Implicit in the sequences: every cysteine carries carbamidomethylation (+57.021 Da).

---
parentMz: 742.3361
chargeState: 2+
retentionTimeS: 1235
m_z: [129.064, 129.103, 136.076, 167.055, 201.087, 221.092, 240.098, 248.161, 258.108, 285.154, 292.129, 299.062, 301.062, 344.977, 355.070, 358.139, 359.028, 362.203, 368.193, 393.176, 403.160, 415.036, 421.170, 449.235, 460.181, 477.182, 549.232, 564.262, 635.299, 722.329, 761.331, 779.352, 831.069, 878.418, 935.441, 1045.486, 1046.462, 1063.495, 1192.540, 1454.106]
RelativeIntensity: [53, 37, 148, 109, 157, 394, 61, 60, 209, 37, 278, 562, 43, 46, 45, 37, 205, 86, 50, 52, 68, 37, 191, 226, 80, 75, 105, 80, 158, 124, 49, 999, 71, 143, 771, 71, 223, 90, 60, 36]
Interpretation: YGAEQGVGSADSNTK
Probability: 0.99
Theoretical neutral mass: 1482.6587 Da; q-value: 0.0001; Species: Plasmodium falciparum; Observed mass: 1482.658 Da; Order not shown by the fragments: Y1-G2, T14-K15
Peak annotations: y2 at 248.16 | y3 at 362.20 | y4 at 449.24 | y5 at 564.26 | y6 at 635.30 | y7 at 722.33 | y8 at 779.35 | y9 at 878.42 | y10 at 935.44 | y11 at 1063.50 | y12 at 1192.54 | b2 at 221.09 | b3 at 292.13 | b4 at 421.17 | b5 at 549.23 | y1-18 at 129.10 | y11-18 at 1045.49 | b4-18 at 403.16 | a4 at 393.18 | internal AE at 201.09 | internal EQ-18 at 240.10 | internal EQ at 258.11 | internal QGV at 285.15 | imm. Y at 136.08

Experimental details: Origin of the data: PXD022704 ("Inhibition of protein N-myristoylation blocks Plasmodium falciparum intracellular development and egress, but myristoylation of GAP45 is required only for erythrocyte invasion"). The sample was taken from Plasmodium falciparum 3D7. The sample: strain: 3D7; material: schizont-stage parasites (saponin-lysed infected erythrocytes); treatment: vehicle (DMSO); time: 11 hours labelling, 34 to 45 hours post-invasion; medium: RPMI 1640 with Albumax II; extract: YnMyr-labelled proteins, neutravidin enriched. Enzymatic digestion was performed using trypsin. MS/MS acquired on Q Exactive.